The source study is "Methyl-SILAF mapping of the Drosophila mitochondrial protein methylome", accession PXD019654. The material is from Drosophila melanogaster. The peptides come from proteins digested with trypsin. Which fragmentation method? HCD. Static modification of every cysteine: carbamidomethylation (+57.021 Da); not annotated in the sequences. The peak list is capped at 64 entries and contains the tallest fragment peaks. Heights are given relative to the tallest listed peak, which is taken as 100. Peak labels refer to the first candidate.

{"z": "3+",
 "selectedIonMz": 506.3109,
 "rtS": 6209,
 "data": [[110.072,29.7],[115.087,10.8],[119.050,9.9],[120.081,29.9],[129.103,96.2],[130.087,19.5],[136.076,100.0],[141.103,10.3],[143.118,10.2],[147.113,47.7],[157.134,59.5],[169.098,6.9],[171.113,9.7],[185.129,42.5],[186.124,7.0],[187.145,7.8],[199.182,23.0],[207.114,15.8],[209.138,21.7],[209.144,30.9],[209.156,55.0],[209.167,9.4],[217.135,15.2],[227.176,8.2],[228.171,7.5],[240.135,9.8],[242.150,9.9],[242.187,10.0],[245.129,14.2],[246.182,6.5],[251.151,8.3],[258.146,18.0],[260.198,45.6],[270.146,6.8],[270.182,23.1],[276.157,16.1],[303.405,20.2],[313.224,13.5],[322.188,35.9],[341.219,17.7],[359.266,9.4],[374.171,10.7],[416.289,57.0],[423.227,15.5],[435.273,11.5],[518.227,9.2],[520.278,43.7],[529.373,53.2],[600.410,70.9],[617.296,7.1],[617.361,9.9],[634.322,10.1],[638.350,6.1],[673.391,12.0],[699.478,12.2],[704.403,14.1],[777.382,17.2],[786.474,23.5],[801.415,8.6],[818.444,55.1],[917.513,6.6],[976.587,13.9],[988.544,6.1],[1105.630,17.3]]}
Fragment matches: y1 +K at 147.113, y2 +L at 260.198, y3 +V at 359.266, y4 +G at 416.289, y5 +I at 529.373, y6 +A at 600.410, y7 +V at 699.478, y9 +YN at 976.587, y10 +E at 1105.630, y11^2 +K at 617.361, b2 +LA at 185.129, b6 at 704.403, b7 +N at 818.444, b8 +V at 917.513, b9 +A at 988.544, y1-18 at 129.103, y1-17 at 130.087, y2-18 at 242.187, b7-17 at 801.415, a2 at 157.134, AV-28 internal at 143.118, AV internal at 171.113, VK internal at 228.171, KE-18 internal at 240.135, AIG internal at 242.150, KE internal at 258.146, IGV internal at 270.182, VAIG internal at 341.219, VKEY internal at 520.278, imm Y at 136.076
Leading candidate: LAVKEYNVAIGVLK
Reliability: 99%
PTMs: none | Calculated mass: 1515.9025 Da | Precursor mass error: +5.5 ppm | Explained intensity: 63% | Bonds covered: 12 of 13 | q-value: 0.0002 | Neutral mass: 1515.911 Da